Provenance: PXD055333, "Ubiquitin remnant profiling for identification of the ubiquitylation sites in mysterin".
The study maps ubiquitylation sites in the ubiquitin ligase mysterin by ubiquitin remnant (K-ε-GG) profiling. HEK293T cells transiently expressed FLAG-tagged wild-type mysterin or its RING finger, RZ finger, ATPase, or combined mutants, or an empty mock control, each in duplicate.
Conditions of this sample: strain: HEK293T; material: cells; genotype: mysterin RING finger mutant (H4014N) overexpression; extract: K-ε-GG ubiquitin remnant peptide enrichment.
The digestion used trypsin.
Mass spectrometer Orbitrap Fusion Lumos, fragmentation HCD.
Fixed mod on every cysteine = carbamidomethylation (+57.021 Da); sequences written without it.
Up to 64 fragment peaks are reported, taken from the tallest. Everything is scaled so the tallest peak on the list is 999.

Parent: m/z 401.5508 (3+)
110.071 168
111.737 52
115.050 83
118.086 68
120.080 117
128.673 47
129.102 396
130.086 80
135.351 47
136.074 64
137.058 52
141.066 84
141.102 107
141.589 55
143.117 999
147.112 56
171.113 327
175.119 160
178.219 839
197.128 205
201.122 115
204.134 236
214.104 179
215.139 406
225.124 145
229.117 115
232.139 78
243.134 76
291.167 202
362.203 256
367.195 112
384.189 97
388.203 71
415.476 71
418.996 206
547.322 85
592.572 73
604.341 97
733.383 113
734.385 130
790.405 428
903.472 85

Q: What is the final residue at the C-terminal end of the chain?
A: K (lysine).

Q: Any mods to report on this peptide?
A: Modified: yes (a diglycine remnant of ubiquitin on K7).

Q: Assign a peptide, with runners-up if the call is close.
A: AVELGEK[GG]ASGK (almost certain, 99%)

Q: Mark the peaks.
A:
| m/z | ion |
|---|---|
| 143.117 | a2 |
| 790.405 | y7 |
| 215.139 | internal-EL-CO |
| 129.102 | y1-H2O |
| 171.113 | b2 |
| 362.203 | y4 |
| 204.134 | y2 |
| 291.167 | y3 |
| 225.124 | internal-EL-H2O |
| 201.122 | internal-VE-CO |
| 229.117 | internal-VE |
| 733.383 | y6 |
| 367.195 | y6^2 |
| 604.341 | y5 |
| 130.086 | y1-NH3 |
| 243.134 | internal-EL |
| 147.112 | y1 |

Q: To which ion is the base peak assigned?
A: At m/z 143.117: a2, corresponding to the first 2 residues (AV), charge 1+, minus CO.